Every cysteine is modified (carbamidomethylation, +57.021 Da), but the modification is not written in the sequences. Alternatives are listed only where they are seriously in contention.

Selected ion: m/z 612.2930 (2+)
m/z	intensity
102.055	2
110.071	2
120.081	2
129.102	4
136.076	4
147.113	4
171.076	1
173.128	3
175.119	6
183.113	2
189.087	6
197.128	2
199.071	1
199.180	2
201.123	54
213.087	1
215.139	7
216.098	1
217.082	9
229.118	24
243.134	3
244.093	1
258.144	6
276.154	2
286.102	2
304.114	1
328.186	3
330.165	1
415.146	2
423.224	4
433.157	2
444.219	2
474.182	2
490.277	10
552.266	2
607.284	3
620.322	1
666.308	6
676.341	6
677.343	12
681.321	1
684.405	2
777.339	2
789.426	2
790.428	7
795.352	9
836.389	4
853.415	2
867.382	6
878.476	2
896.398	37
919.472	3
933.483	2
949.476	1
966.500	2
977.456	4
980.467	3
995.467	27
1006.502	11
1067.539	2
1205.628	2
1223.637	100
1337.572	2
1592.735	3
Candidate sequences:
1) DIVTENEFEK | 99%
Molecular formula: C53H82N12O21 | Error: -0.2 ppm | Share of listed intensity explained: 44% | Neutral mass: 1222.571 Da
Annotated peaks:
102.055	2	E immonium
110.071	2	?
120.081	2	F immonium
129.102	4	y1-H2O
136.076	4	?
147.113	4	y1
171.076	1	?
173.128	3	?
175.119	6	?
183.113	2	?
189.087	6	?
197.128	2	?
199.071	1	?
199.180	2	?
201.123	54	a2
213.087	1	?
215.139	7	?
216.098	1	internal-EN-CO
217.082	9	?
229.118	24	b2
243.134	3	?
244.093	1	internal-EN
258.144	6	y2-H2O
276.154	2	y2
286.102	2	?
304.114	1	?
328.186	3	b3
330.165	1	internal-VTE
415.146	2	?
423.224	4	y3
433.157	2	?
444.219	2	?
474.182	2	internal-TENE
490.277	10	?
552.266	2	y4
607.284	3	?
620.322	1	?
666.308	6	y5
676.341	6	?
677.343	12	?
681.321	1	?
684.405	2	?
777.339	2	y6-H2O
789.426	2	?
790.428	7	?
795.352	9	y6
836.389	4	?
853.415	2	?
867.382	6	?
878.476	2	?
896.398	37	y7
919.472	3	?
933.483	2	?
949.476	1	?
966.500	2	?
977.456	4	y8-H2O
980.467	3	?
995.467	27	y8
1006.502	11	?
1067.539	2	?
1205.628	2	?
1223.637	100	?
1337.572	2	?
1592.735	3	?

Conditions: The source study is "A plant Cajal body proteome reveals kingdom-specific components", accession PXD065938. Organism: Nicotiana benthamiana. Formaldehyde-fixed leaves; FANS then FAPS of CoilinA-GFP particles, ultracentrifugation; or TurboID biotin labelling with streptavidin enrichment. SDS-PAGE in-gel digestion, C18 StageTips; nanoLC-MS/MS on Exploris 480 (top20 HCD) or Q Exactive HF (top7). Sample details: material: leaf nuclear fractions and isolated Cajal bodies; extract: fluorescence-activated sorted nuclei and particles, crosslink reversed; method: label-free, Orbitrap Exploris 480, top20 HCD; pooled peak list. The digesting enzyme was trypsin. These are deconvoluted peaks, so an ion of higher charge, the precursor included, can appear at its 1+ m/z.